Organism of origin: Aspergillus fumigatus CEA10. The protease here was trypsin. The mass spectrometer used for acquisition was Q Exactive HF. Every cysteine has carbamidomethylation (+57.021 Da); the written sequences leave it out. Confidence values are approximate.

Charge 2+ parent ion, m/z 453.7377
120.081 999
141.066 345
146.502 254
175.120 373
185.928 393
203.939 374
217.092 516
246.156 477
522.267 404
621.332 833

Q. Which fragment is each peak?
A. 175.120: y1 | 246.156: y2 | 522.267: y4 | 621.332: y5 | 120.081: imm. F

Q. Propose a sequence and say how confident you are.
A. ADVVFEAR
Est. probability: 99%